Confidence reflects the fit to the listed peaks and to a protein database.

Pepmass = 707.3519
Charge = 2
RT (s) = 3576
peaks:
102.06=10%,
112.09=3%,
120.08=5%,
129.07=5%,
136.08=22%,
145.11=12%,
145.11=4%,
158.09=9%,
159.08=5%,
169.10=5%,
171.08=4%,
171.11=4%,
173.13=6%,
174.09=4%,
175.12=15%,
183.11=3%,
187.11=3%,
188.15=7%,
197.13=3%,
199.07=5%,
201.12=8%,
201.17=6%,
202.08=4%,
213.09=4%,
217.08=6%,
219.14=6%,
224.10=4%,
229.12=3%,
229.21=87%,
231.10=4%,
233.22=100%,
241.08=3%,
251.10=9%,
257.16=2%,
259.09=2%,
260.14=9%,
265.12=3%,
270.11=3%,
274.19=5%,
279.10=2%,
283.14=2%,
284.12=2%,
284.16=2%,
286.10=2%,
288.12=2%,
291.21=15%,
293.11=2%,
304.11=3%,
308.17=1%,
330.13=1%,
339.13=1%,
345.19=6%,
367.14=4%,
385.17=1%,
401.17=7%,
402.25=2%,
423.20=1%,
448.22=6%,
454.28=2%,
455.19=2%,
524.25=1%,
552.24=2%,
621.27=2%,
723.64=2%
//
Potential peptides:
1. (+144.10)-DYESASLTEVR | 90%
Mods: an iTRAQ 4-plex tag on the N-terminus
Chemical formula: C57[13C]3H96N15[15N]O23
Theoretical neutral mass: 1412.6905 Da
Matched intensity: 20%
Bonds covered: 5 of 10
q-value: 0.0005
Protein: Alpha-actinin-2 (Actn2, Q9JI91)
Protein's organism: Mus musculus
Stretches of unproven order: S4-E9
What each peak is:
102.06  imm. E
112.09  imm. R-17
136.08  imm. Y
145.11  cleaved tag
158.09  y1-17
175.12  y1
257.16  y2-17
260.14  b1
274.19  y2
423.20  b2
524.25  a3
552.24  b3
621.27  b4-18

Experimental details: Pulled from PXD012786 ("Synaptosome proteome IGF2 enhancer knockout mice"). Species of origin: Mus musculus. Experimental condition: strain: 129S1 background; material: striatal synaptosomes; itraq channels: wild type and Igf2 enhancer knockout striatum pools. Proteins were proteolysed with trypsin. Analysis was carried out on Q Exactive.